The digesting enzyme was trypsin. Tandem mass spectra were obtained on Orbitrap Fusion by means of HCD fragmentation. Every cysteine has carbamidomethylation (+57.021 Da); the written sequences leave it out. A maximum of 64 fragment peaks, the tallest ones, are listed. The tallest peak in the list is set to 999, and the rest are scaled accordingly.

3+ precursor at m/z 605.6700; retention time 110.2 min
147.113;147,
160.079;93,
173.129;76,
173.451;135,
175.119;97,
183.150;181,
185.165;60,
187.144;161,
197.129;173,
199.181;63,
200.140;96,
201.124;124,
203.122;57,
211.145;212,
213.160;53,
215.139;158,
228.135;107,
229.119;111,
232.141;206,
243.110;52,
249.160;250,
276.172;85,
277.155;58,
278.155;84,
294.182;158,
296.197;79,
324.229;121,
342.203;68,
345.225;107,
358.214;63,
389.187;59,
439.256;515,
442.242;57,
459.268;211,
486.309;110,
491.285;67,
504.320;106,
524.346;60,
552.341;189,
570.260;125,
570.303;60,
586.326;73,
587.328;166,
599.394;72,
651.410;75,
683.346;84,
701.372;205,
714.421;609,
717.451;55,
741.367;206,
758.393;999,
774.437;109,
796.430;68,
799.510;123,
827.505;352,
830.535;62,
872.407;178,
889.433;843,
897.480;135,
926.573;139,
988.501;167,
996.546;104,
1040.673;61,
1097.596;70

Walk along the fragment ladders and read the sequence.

Since the precursor at m/z 605.6700 has charge 3+, its neutral mass is 1813.988 Da.

Starting from water plus a proton (19.018), the y series reads from the C-terminus:
y1 175.119: +156.101 = R
y2 232.141: +57.022 = G
y3 345.225: +113.084 = L/I
y4 459.268: +114.043 = N
y5 587.328: +128.060 = Q
y6 701.372: +114.044 = N
y7 758.393: +57.021 = G
y8 889.433: +131.040 = M
y9 988.501: +99.068 = V
Last y ion to whole peptide (MH+): 826.49 = a stretch of undetermined residues

Here is the b series, read from the N-terminus and starting from a proton (1.007):
b2 276.172: +275.165 = perhaps F + K (order unknown)
b4 486.309: +210.137 = perhaps L/I + P (order unknown)
b5 599.394: +113.085 = L/I
b6 714.421: +115.027 = D
b7 827.505: +113.084 = L/I
b8 926.573: +99.068 = V

Putting the steps together: {275.165}{210.137}LDLVMGNQNLGR. This is not a full sequence. Any L could be I.

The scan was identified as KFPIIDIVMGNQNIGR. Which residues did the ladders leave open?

275.165 Da is KF, whose residues add up to 275.163.
210.137 Da is PI, whose residues add up to 210.137.
Whole peptide: calculated 1813.987 Da, measured 1813.988.

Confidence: 99%
Annotated peaks: y1 (175.119); y2 (232.141); y3 (345.225); y4 (459.268); y5 (587.328); y6 (701.372); y7 (758.393); y8 (889.433); y9 (988.501); b2 (276.172); b4 (486.309); b5 (599.394); b6 (714.421); b7 (827.505); b8 (926.573); y4-NH3 (442.242); y5-NH3 (570.303); y7-NH3 (741.367); y8-NH3 (872.407); a7 (799.510); internal PI-CO (183.150); internal IV-CO (185.165); internal NI-CO (200.140); internal ID-CO (201.124); internal PI (211.145); internal IV (213.160); internal NI (228.135); internal ID (229.119); internal NQ (243.110); internal PII (324.229); internal IID (342.203); internal FPI (358.214); internal PIID (439.256); internal PIIDI (552.341); internal PIIDIV (651.410)